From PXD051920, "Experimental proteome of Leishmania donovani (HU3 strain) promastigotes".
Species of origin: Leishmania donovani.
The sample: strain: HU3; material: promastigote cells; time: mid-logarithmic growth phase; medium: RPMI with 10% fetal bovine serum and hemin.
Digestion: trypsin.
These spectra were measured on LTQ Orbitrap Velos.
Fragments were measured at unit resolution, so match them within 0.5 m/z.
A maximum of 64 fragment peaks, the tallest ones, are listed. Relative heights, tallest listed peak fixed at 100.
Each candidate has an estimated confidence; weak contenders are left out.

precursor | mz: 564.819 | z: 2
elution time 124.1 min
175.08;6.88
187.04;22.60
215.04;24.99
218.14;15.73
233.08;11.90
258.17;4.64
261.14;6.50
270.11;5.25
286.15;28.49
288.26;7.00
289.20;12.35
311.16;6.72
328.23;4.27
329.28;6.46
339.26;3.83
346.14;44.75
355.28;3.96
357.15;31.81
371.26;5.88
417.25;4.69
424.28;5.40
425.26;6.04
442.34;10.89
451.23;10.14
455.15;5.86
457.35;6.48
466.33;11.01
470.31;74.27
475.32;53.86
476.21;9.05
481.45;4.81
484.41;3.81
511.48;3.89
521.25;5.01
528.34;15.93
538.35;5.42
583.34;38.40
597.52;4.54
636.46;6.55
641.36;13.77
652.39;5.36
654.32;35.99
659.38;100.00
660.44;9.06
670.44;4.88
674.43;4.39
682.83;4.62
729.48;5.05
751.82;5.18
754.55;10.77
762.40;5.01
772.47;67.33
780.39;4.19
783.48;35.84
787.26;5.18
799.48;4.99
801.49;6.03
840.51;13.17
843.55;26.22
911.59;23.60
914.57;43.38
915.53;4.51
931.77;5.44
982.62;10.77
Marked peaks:
  187.04 a(2)
  215.04 b(2)
  218.14 y(2)
  258.17 a(3)
  286.15 b(3)
  289.20 y(3)
  328.23 y(4)-H2O
  339.26 b(4)-H2O
  346.14 y(4)
  357.15 b(4)
  442.34 a(5)
  470.31 b(5)
  475.32 y(5)
  476.21 y(5) isotope
  528.34 y(6)-H2O
  583.34 b(6)
  636.46 b(7)-H2O
  641.36 y(7)-H2O
  654.32 b(7)
  659.38 y(7)
  660.44 y(7) isotope
  754.55 y(8)-H2O
  772.47 y(8)
  783.48 b(8)
  840.51 b(9)
  843.55 y(9)
  911.59 b(10)
  914.57 y(10)
  915.53 y(10) isotope
  982.62 b(11)
Peptide: DVAALIAEGAAK - near certain, 99%
Mods: none
Elemental formula: C49H85N13O17
Theoretical neutral mass: 1127.6186 Da
Explained intensity: 80%
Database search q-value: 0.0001
Measured neutral mass: 1127.623 Da